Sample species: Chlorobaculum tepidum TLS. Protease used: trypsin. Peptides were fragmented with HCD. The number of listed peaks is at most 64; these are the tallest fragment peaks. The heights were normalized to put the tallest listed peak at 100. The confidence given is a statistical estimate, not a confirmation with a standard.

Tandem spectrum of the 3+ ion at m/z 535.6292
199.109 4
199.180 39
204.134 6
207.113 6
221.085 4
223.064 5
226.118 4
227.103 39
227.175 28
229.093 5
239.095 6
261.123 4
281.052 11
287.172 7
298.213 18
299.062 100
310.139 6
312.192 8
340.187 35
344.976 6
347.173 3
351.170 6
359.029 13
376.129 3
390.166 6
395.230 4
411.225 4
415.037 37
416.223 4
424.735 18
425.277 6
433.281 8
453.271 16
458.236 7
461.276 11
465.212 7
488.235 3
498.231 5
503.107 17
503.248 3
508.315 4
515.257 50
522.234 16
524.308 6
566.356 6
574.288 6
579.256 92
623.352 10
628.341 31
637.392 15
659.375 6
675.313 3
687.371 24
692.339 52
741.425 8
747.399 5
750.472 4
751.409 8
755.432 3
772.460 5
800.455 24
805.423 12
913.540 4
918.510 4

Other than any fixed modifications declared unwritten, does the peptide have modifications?
Yes. To report: oxidation on M13.

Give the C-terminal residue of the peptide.
K, that is, lysine.

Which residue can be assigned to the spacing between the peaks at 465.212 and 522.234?
The residue mass of glycine (G) is 57.021, which matches the gap of 57.022.

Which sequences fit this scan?
LLAYPEIIIGGNM(+15.99)GK
Estimated probability: 99%

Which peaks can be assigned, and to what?
199.180 [a2]; 204.134 [y2]; 227.175 [b2]; 229.093 [GGN internal]; 287.172 [y3-CH4SO]; 298.213 [b3]; 340.187 [PEI internal]; 351.170 [y3]; 376.129 [GGNM(+15.99) internal]; 390.166 [YPE internal]; 433.281 [a4]; 453.271 [PEII internal]; 458.236 [y5-CH4SO]; 461.276 [b4]; 465.212 [y4]; 503.248 [YPEI internal]; 515.257 [y6-CH4SO]; 522.234 [y5]; 566.356 [PEIII internal]; 579.256 [y6]; 628.341 [y7-CH4SO]; 659.375 [a6]; 675.313 [y7-NH3]; 687.371 [b6]; 692.339 [y7]; 741.425 [y8-CH4SO]; 772.460 [a7]; 800.455 [b7]; 805.423 [y8]; 913.540 [b8]; 918.510 [y9]

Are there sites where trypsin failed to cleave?
There are none.

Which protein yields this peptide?
arsenite-transporting ATPase (CT0348, Q8KFH8), residues 157 to 171.